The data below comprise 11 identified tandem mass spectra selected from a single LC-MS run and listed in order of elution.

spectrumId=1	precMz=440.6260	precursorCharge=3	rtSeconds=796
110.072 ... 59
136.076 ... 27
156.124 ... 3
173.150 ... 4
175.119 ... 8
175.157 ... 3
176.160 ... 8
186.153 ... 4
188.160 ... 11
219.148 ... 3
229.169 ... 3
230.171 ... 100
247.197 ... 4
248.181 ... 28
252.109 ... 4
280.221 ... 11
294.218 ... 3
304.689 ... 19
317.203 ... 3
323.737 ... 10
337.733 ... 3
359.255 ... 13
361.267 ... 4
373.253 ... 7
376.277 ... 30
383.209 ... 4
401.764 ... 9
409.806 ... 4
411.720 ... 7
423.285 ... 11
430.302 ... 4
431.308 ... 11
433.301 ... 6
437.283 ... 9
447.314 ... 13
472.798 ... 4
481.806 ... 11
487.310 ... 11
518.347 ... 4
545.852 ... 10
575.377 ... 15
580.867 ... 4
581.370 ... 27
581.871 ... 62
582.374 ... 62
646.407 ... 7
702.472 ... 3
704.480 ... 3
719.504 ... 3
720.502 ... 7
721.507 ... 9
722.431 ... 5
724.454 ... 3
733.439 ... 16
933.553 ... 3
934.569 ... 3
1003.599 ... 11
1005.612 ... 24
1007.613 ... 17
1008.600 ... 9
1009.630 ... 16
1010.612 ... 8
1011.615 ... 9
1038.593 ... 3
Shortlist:
1. [+229.1629]-K[+229.1629]SAGAAK[+229.1629] - 99%
Bonds covered: 6 of 6 | Organism: Homo sapiens
Matched peaks:
| m/z | ion |
|---|---|
| 230.171 | intact tag |
| 376.277 | y1 |
| 733.439 | y6 |
| 575.377 | y4 |
| 447.314 | y2 |
| 359.255 | y1-NH3 |
| 437.283 | b5(2+) |
| 401.764 | b4(2+) |
| 373.253 | b3(2+) |
| 646.407 | y5 |
| 472.798 | b6(2+) |
| 518.347 | y3 |
| 294.218 | b1(2+) |
| 337.733 | b2(2+) |

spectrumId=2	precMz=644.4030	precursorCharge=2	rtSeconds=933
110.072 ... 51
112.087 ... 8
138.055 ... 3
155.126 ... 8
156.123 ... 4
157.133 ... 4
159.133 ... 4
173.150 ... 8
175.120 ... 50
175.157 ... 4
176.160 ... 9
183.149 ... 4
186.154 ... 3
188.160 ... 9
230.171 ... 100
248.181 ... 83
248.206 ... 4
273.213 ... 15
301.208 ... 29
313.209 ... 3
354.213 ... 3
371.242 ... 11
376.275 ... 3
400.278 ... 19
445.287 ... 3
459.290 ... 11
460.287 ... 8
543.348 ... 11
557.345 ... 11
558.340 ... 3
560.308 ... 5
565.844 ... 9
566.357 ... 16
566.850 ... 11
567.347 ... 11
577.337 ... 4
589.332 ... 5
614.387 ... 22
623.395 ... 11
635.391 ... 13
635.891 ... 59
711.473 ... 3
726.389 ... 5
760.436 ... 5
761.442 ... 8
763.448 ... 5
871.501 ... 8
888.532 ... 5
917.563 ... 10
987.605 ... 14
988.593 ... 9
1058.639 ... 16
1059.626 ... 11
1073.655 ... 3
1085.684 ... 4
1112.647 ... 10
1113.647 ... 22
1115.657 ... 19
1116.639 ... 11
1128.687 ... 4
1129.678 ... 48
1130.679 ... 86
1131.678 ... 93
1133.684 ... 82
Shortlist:
1. [+229.1629]-AVC[+57.0215]K[+229.1629]PVR - 95%
Bonds covered: 5 of 6 | Organism: Homo sapiens
Matched peaks:
| m/z | ion |
|---|---|
| 230.171 | intact tag |
| 635.891 | prec-NH3(2+) |
| 175.120 | y1 |
| 301.208 | b1 |
| 400.278 | b2 |
| 273.213 | a1 |
| 987.605 | y6 |
| 635.391 | prec-H2O(2+) |
| 371.242 | y3 |
| 459.290 | b4(2+) |
| 557.345 | b6(2+) |
| 917.563 | b4 |
| 871.501 | y5-NH3 |
| 112.087 | Imm-R-NH3 |
| 888.532 | y5 |
| 560.308 | b3 |
| 354.213 | y3-NH3 |
| 711.473 | y4-NH3 |

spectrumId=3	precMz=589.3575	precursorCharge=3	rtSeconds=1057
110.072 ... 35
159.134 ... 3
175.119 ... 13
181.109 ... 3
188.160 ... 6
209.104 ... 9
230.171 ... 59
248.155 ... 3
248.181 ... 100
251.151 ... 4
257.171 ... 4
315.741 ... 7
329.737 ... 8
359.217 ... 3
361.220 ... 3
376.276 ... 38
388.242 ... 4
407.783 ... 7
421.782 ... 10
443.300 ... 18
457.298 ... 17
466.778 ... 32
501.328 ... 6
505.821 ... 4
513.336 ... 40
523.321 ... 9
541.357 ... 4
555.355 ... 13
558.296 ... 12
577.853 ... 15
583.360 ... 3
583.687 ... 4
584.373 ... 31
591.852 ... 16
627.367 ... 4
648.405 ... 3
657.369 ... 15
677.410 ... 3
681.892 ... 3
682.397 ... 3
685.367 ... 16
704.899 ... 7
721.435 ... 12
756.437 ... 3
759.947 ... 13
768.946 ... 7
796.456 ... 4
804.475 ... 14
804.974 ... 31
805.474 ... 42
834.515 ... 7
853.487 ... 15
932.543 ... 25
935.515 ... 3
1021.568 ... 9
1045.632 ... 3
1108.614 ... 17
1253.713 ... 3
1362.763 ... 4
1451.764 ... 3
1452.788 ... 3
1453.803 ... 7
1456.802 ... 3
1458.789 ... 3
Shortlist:
1. [+229.1629]-AK[+229.1629]PSAPVVSGPAAR - 90%
Bonds covered: 8 of 13
Matched peaks:
| m/z | ion |
|---|---|
| 230.171 | intact tag |
| 457.298 | b5(2+) |
| 1108.614 | y12 |
| 853.487 | y9 |
| 657.369 | y7 |
| 555.355 | b7(2+) |
| 175.119 | y1 |
| 558.296 | y6 |
| 421.782 | b4(2+) |
| 329.737 | b2(2+) |
| 505.821 | b6(2+) |
| 583.687 | prec-NH3(3+) |
| 583.360 | prec-H2O(3+) |
| 648.405 | b9(2+) |
| 756.437 | y8 |

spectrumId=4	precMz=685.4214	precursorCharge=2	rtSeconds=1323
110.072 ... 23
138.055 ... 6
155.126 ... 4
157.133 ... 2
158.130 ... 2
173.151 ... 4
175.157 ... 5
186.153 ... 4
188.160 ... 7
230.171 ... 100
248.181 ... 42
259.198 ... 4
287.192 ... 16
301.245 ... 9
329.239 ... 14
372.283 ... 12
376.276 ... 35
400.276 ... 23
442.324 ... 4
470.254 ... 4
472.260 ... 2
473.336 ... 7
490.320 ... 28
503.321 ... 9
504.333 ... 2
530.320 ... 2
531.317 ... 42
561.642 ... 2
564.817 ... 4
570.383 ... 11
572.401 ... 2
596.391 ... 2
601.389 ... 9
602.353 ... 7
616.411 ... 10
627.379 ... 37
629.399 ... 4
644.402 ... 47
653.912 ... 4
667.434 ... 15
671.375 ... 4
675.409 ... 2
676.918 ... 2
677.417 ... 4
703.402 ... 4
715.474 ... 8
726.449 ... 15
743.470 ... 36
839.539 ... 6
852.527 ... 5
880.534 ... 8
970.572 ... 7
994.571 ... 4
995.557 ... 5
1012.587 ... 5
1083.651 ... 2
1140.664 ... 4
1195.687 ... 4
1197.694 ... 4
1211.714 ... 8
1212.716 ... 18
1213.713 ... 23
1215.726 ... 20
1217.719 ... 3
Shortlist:
1. [+229.1629]-GLMLVHNK[+229.1629] - 99%
Bonds covered: 7 of 7 | Organism: Homo sapiens
Matched peaks:
| m/z | ion |
|---|---|
| 230.171 | intact tag |
| 644.402 | b4 |
| 531.317 | b3 |
| 627.379 | y3 |
| 743.470 | b5 |
| 376.276 | y1 |
| 490.320 | y2 |
| 110.072 | Imm-H |
| 400.276 | b2 |
| 287.192 | b1 |
| 726.449 | y4 |
| 372.283 | a2 |
| 616.411 | a4 |
| 503.321 | a3 |
| 715.474 | a5 |
| 880.534 | b6 |
| 970.572 | y6 |
| 839.539 | y5 |
| 259.198 | a1 |
| 994.571 | b7 |
| 1083.651 | y7 |

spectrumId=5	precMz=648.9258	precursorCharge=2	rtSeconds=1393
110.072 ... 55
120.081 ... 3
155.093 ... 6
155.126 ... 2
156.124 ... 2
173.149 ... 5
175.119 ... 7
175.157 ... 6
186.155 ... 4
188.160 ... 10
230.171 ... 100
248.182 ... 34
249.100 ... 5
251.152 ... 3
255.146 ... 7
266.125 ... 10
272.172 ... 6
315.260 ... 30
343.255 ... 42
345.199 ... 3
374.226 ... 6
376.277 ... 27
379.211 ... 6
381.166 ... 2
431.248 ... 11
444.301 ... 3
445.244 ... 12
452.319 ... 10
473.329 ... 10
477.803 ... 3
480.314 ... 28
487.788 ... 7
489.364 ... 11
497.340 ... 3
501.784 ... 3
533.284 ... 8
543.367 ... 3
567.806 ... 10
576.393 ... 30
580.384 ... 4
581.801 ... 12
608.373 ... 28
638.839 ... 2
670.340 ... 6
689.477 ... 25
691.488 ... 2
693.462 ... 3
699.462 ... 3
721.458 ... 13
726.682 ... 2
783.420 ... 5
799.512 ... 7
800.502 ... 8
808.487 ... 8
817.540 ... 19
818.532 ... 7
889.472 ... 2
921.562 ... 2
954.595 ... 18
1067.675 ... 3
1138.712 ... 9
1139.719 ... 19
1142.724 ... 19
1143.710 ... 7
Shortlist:
1. [+229.1629]-LHQLSLK[+229.1629] - 95%
Bonds covered: 6 of 6
Matched peaks:
| m/z | ion |
|---|---|
| 230.171 | intact tag |
| 110.072 | Imm-H |
| 343.255 | b1 |
| 315.260 | a1 |
| 576.393 | y3 |
| 608.373 | b3 |
| 480.314 | b2 |
| 376.277 | y1 |
| 689.477 | y4 |
| 817.540 | y5 |
| 954.595 | y6 |
| 721.458 | b4 |
| 489.364 | y2 |
| 266.125 | internal HQ |
| 452.319 | a2 |
| 800.502 | y5-NH3 |
| 808.487 | b5 |
| 379.211 | internal HQL |
| 477.803 | y6(2+) |
| 693.462 | a4 |

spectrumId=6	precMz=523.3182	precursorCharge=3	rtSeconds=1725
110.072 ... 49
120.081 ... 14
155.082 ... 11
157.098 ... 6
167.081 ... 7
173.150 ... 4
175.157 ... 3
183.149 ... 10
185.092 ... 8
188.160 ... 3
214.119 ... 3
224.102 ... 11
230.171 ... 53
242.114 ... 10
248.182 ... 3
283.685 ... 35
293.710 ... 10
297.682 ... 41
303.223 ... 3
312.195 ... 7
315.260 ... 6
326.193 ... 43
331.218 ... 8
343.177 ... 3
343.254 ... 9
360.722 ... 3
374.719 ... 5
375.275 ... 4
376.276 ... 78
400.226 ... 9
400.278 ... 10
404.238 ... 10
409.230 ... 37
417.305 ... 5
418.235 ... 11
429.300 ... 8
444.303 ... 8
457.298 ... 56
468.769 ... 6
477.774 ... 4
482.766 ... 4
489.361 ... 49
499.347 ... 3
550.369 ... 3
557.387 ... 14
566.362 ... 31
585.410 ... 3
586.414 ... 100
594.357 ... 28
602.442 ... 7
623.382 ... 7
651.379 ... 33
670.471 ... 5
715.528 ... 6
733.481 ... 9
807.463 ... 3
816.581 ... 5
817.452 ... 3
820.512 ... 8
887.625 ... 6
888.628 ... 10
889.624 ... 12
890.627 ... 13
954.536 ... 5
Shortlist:
1. [+229.1629]-LGGHGPSFPLK[+229.1629] - 99%
Bonds covered: 10 of 10 | Organism: Homo sapiens
Matched peaks:
| m/z | ion |
|---|---|
| 586.414 | y3 |
| 376.276 | y1 |
| 457.298 | b3 |
| 230.171 | intact tag |
| 110.072 | Imm-H |
| 489.361 | y2 |
| 326.193 | b5(2+) |
| 297.682 | b4(2+) |
| 409.230 | b7-H2O(2+) |
| 651.379 | b5 |
| 566.362 | a4 |
| 594.357 | b4 |
| 120.081 | Imm-F |
| 155.082 | internal GP |
| 224.102 | internal GPS-H2O |
| 418.235 | b7(2+) |
| 400.278 | b2 |
| 293.710 | y3(2+) |
| 242.114 | internal GPS |
| 733.481 | y4 |
| 343.254 | b1 |
| 429.300 | a3 |
| 820.512 | y5 |
| 185.092 | internal PS |
| 623.382 | a5 |
| 167.081 | internal PS-H2O |
| 157.098 | internal PS-CO |
| 315.260 | a1 |
| 374.719 | b6(2+) |
| 482.766 | b8-H2O(2+) |
| 817.452 | b7-H2O |

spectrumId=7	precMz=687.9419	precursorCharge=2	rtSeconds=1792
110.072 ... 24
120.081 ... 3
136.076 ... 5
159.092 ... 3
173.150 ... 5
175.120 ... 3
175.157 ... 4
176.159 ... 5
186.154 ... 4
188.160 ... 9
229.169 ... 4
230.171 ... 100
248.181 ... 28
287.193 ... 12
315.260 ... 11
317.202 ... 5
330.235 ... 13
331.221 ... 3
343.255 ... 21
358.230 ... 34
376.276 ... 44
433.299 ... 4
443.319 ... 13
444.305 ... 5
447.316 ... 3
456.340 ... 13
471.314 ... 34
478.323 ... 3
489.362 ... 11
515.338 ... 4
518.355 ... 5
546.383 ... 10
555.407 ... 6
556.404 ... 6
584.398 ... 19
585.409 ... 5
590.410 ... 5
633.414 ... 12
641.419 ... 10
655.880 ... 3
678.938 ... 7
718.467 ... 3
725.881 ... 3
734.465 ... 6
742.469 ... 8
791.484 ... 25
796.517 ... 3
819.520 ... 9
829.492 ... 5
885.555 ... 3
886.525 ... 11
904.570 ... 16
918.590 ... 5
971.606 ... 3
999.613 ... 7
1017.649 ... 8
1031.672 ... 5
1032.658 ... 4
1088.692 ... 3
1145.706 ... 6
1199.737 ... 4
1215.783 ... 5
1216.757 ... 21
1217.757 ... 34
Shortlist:
1. [+229.1629]-GALLGTSGLK[+229.1629] - 99%
Bonds covered: 9 of 9 | Organism: Homo sapiens
Matched peaks:
| m/z | ion |
|---|---|
| 230.171 | intact tag |
| 376.276 | y1 |
| 358.230 | b2 |
| 471.314 | b3 |
| 791.484 | y6 |
| 584.398 | b4 |
| 904.570 | y7 |
| 330.235 | a2 |
| 443.319 | a3 |
| 287.193 | b1 |
| 633.414 | y4 |
| 489.362 | y2 |
| 886.525 | b8 |
| 546.383 | y3 |
| 641.419 | b5 |
| 1017.649 | y8 |
| 742.469 | b6 |
| 999.613 | b9 |
| 678.938 | prec-H2O(2+) |
| 734.465 | y5 |
| 556.404 | a4 |
| 971.606 | a9 |
| 1088.692 | y9 |

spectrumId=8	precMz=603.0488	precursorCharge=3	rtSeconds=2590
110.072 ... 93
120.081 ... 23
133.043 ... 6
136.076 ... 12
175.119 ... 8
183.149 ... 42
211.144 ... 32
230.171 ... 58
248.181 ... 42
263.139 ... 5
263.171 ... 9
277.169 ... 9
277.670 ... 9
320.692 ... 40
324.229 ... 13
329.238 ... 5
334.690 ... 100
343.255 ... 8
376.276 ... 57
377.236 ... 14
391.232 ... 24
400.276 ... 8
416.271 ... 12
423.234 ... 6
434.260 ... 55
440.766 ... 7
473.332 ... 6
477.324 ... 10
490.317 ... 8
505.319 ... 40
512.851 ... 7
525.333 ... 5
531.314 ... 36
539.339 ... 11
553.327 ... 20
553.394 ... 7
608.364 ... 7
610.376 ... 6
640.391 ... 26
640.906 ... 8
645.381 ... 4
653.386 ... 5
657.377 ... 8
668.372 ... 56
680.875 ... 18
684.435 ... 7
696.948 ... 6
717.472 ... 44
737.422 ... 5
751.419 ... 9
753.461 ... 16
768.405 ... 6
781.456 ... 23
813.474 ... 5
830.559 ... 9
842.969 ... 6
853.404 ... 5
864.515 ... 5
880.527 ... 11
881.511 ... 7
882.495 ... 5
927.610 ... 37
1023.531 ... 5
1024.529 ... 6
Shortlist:
1. [+229.1629]-FGPHLVPILVEK[+229.1629] - 99%
Bonds covered: 10 of 11 | Organism: Homo sapiens
Matched peaks:
| m/z | ion |
|---|---|
| 334.690 | b4(2+) |
| 110.072 | Imm-H |
| 230.171 | intact tag |
| 376.276 | y1 |
| 668.372 | b4 |
| 434.260 | b2 |
| 717.472 | y4 |
| 183.149 | internal PI-CO |
| 505.319 | y2 |
| 927.610 | y6 |
| 531.314 | b3 |
| 211.144 | internal PI |
| 391.232 | b5(2+) |
| 120.081 | Imm-F |
| 781.456 | b5 |
| 753.461 | a5 |
| 377.236 | b1 |
| 324.229 | internal PIL |
| 880.527 | b6 |
| 830.559 | y5 |
| 440.766 | b6(2+) |

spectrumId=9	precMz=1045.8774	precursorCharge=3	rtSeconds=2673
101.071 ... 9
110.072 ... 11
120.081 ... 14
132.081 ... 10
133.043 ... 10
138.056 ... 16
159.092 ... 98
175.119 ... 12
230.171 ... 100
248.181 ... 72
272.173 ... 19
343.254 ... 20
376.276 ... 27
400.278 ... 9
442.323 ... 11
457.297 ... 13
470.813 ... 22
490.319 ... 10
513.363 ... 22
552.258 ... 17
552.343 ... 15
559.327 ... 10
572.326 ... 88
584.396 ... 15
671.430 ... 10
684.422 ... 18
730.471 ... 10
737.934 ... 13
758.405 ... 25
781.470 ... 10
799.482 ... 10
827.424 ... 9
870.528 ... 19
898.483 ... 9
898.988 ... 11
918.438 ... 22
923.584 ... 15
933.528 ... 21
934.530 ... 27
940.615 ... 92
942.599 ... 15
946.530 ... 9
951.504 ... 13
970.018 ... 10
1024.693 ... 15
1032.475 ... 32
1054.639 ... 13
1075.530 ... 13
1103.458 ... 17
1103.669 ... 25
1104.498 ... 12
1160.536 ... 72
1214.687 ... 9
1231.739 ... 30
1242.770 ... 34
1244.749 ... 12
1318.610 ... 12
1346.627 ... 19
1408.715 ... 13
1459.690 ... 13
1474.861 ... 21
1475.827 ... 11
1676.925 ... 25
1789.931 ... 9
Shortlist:
1. [+229.1629]-GGLDWC[+57.0215]NAGWLSDGSVQYPITK[+229.1629]PR - 99%
Bonds covered: 15 of 23 | Organism: Homo sapiens
Matched peaks:
| m/z | ion |
|---|---|
| 230.171 | intact tag |
| 159.092 | Imm-W |
| 940.615 | y6 |
| 572.326 | b4 |
| 1160.536 | b9 |
| 1032.475 | b7 |
| 1231.739 | y8 |
| 758.405 | b5 |
| 1103.669 | y7 |
| 1676.925 | y13 |
| 470.813 | y6(2+) |
| 918.438 | b6 |
| 1474.861 | y11 |
| 1346.627 | b10 |
| 272.173 | y2 |
| 923.584 | y6-NH3 |
| 552.343 | y7(2+) |
| 737.934 | y11(2+) |
| 1459.690 | b11 |
| 457.297 | b3 |
| 175.119 | y1 |
| 133.043 | Imm-C(cam) |
| 730.471 | y4 |
| 101.071 | Imm-Q |

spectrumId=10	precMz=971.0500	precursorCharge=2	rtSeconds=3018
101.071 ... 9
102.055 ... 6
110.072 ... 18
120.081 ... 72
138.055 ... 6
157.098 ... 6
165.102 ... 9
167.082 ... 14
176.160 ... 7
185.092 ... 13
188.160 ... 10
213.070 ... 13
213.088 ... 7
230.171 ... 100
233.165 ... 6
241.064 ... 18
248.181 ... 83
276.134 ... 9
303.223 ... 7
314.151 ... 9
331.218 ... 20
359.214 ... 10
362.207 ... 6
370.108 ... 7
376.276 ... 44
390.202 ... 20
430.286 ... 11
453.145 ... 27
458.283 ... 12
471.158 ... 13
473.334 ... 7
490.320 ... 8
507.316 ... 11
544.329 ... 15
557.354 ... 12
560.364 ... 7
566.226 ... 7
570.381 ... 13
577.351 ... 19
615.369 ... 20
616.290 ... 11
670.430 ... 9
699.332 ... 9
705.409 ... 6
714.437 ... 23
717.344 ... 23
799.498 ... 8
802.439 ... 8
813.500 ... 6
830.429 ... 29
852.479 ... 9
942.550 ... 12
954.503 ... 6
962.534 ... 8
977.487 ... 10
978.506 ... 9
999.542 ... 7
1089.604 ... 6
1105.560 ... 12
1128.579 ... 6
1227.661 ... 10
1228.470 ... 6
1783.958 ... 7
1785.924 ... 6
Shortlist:
1. [+229.1629]-TVNAVVEFFQSNK[+229.1629] - 99%
Bonds covered: 12 of 12 | Organism: Homo sapiens
Matched peaks:
| m/z | ion |
|---|---|
| 230.171 | intact tag |
| 120.081 | Imm-F |
| 376.276 | y1 |
| 714.437 | b5 |
| 615.369 | b4 |
| 331.218 | b1 |
| 577.351 | y3 |
| 544.329 | b3 |
| 942.550 | b7 |
| 430.286 | b2 |
| 1227.661 | y8 |
| 852.479 | y5 |
| 101.071 | Imm-Q |
| 962.534 | prec-NH3(2+) |
| 490.320 | y2 |
| 999.542 | y6 |
| 303.223 | a1 |
| 1128.579 | y7 |
| 1089.604 | b8 |
| 705.409 | y4 |
| 102.055 | Imm-E |
| 813.500 | b6 |

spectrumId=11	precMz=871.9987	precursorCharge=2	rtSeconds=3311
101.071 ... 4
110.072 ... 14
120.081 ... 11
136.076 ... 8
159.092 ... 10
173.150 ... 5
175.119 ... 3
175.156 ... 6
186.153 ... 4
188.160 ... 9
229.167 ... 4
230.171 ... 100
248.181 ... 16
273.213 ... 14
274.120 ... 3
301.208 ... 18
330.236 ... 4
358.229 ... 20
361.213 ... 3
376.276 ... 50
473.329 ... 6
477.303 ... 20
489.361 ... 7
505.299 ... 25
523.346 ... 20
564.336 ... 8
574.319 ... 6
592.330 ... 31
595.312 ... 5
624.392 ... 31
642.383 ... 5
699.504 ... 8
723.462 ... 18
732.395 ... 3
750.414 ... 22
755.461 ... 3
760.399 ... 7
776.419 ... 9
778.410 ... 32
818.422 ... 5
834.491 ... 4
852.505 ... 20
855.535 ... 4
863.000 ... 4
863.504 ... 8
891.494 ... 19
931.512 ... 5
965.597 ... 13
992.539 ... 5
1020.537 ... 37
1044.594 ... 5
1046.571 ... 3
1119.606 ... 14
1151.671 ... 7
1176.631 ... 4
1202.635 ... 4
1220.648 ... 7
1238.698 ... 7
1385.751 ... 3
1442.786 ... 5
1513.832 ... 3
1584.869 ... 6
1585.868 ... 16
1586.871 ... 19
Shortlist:
1. [+229.1629]-AGFSWIEVTFK[+229.1629] - 99%
Bonds covered: 10 of 10 | Organism: Homo sapiens
Matched peaks:
| m/z | ion |
|---|---|
| 230.171 | intact tag |
| 376.276 | y1 |
| 1020.537 | b7 |
| 778.410 | b5 |
| 624.392 | y3 |
| 592.330 | b4 |
| 505.299 | b3 |
| 750.414 | a5 |
| 852.505 | y5 |
| 523.346 | y2 |
| 358.229 | b2 |
| 477.303 | a3 |
| 891.494 | b6 |
| 301.208 | b1 |
| 723.462 | y4 |
| 273.213 | a1 |
| 1119.606 | b8 |
| 965.597 | y6 |
| 120.081 | Imm-F |
| 159.092 | Imm-W |
| 863.504 | a6 |
| 564.336 | a4 |
| 1220.648 | b9 |
| 760.399 | b5-H2O |
| 1238.698 | y8 |
| 1151.671 | y7 |
| 574.319 | b4-H2O |
| 992.539 | a7 |
| 1442.786 | y10 |
| 863.000 | prec-H2O(2+) |
| 834.491 | y5-H2O |
| 1202.635 | b9-H2O |
| 330.236 | a2 |
| 274.120 | internal SW |

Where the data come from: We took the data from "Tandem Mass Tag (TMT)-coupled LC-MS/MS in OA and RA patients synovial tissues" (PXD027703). The sample originates from Homo sapiens. Recorded for this sample: run type: fraction series; material: synovial tissue; mixed groups: rheumatoid arthritis pools and osteoarthritis pools; extract: high pH reversed-phase peptide fraction. Enzymatic digestion was performed using trypsin. Run on Q Exactive, fragmented with HCD.